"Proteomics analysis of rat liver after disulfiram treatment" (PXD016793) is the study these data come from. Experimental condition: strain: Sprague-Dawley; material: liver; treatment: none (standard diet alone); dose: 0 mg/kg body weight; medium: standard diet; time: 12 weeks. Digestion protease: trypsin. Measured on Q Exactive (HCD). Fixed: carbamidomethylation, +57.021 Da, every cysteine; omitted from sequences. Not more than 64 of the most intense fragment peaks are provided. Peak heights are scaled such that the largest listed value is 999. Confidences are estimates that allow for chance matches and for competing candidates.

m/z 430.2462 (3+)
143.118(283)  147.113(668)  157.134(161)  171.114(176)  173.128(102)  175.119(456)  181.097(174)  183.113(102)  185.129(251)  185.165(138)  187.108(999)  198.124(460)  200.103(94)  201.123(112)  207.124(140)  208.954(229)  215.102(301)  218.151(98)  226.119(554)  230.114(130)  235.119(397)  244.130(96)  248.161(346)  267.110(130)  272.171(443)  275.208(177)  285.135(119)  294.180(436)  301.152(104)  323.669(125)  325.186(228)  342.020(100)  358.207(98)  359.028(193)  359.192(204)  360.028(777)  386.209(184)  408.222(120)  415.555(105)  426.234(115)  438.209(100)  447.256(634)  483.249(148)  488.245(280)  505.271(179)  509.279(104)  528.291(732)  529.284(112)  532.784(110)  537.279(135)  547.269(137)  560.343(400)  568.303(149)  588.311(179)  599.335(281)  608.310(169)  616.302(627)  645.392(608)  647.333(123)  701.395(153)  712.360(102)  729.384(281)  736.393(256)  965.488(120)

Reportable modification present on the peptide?
None.

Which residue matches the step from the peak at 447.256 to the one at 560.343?
Gap of 113.087 observed, consistent with residue mass 113.084 for leucine or isoleucine (L/I).

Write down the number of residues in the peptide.
It has 11 residues.

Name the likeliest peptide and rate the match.
- TRTEQLIAQTK (prob. 99%)

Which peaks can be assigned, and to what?
147.113 y(1); 248.161 y(2); 447.256 y(4); 560.343 y(5); 488.245 b(4); 616.302 b(5); 729.384 b(6); 358.207 y(3)-H2O; 359.192 y(3)-NH3; 712.360 b(6)-NH3; 588.311 a(5); 701.395 a(6); 301.152 AQT internal